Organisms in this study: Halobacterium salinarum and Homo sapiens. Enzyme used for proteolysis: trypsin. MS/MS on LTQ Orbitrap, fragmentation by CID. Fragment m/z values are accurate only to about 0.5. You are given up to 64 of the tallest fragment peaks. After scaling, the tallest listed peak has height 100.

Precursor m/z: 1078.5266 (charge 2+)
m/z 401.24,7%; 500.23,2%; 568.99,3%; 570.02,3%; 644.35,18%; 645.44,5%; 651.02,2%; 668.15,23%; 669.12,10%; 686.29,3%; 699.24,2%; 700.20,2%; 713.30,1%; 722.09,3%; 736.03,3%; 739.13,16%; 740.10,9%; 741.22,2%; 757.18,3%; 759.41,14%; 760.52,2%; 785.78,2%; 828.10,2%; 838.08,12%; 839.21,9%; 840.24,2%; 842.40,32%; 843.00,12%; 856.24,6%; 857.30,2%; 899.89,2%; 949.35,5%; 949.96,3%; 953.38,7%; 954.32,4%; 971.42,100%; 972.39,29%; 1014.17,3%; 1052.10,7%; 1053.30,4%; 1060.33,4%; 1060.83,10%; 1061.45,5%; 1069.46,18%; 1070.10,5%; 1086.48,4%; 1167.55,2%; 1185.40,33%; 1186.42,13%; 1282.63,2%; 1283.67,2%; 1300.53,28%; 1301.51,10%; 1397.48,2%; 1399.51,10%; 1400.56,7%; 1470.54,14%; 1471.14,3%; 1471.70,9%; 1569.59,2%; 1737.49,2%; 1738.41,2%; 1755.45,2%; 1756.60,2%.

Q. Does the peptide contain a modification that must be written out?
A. Negative.

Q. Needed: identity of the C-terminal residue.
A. The residue is arginine (R).

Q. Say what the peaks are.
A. y3+ +LIR = 401.24, y5+ +KD = 644.35, y6+ +D = 759.41, y9+ +DPD = 1086.48, y11+ +DV = 1300.53, y12+ +V = 1399.51, y13+ +A = 1470.54, y13++ = 736.03, y15++ +NV = 842.40, y16++ +D = 899.89, y17++ +V = 949.35, y18++ +E = 1014.17, b6+ = 686.29, b7+ +A = 757.18, b8+ +V = 856.24, b13+ = 1397.48, b5-H2O+ = 568.99, b5-NH3+ = 570.02, b6-H2O+ = 668.15, b7-H2O+ = 739.13, b8-H2O+ = 838.08, b16-H2O+ = 1737.49, y8+ or b9+ = 971.42, y10+ or b11+ = 1185.40, y5+ isotope = 645.44, y6+ isotope = 760.52, y11+ isotope = 1301.51, y12+ isotope = 1400.56, b16-H2O+ isotope = 1738.41

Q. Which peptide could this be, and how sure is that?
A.
  EEVDNVAVDVDPDDKDLIR: secure